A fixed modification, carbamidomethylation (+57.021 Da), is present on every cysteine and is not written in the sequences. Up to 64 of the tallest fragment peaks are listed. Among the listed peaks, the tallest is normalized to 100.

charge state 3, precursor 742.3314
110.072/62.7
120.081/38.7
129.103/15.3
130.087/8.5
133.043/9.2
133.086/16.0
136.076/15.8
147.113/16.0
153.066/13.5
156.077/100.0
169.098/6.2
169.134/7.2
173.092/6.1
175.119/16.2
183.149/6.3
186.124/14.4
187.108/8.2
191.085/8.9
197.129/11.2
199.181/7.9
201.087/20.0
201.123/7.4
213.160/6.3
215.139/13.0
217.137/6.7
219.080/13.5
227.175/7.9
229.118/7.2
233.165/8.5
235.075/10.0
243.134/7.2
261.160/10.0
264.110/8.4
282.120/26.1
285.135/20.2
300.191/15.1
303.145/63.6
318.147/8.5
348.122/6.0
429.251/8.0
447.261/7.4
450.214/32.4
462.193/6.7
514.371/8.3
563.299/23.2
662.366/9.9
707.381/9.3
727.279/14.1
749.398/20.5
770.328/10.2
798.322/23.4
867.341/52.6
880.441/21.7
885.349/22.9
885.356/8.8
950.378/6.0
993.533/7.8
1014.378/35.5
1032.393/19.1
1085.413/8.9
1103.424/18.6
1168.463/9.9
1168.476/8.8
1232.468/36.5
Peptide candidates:
#1 SGHPTSCASM(ox)AEIMSVLFFH (99%)
Mods: oxidation on M10; Chemical formula: C96H145N25O30S3; Monoisotopic mass: 2223.9751 Da; Precursor error: -1.2 ppm; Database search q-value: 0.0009; Precursor neutral mass: 2223.972 Da
Ion assignments: 156.077 is y1, 303.145 is y2, 450.214 is y3, 563.299 is y4, 662.366 is y5, 749.398 is y6, 880.441 is y7, 282.120 is b3, 727.279 is b7, 798.322 is b8, 885.349 is b9, 1032.393 is b10, 1103.424 is b11, 1232.468 is b12, 285.135 is y2-H2O, 264.110 is b3-H2O, 867.341 is b9-H2O, 1014.378 is b10-H2O, 1085.413 is b11-H2O, 1168.463 is b12-CH4SO, 770.328 is a8, 169.098 is int(SV-H2O), 173.092 is int(AE-CO), 187.108 is int(SV), 191.085 is int(M(ox)A-CO), 201.087 is int(AE), 213.160 is int(VL), 215.139 is int(EI-CO), 219.080 is int(M(ox)A), 233.165 is int(LF-CO), 235.075 is int(SM(ox)), 243.134 is int(EI), 261.160 is int(LF), 300.191 is int(SVL), 318.147 is int(MSV), 348.122 is int(M(ox)AE), 447.261 is int(SVLF), 110.072 is imm H, 120.081 is imm F, 133.043 is imm C(cam)

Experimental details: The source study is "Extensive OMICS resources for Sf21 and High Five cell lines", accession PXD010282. Species in the dataset: Spodoptera frugiperda and Trichoplusia ni. Sample conditions: strain: Sf21; material: cells; extract: tryptic peptides, high pH reversed-phase prefractionated; method: MaxQuant Andromeda peak list, HCD FTMS. The protease here was trypsin. The software merged each recognised isotope cluster into one peak at charge 1.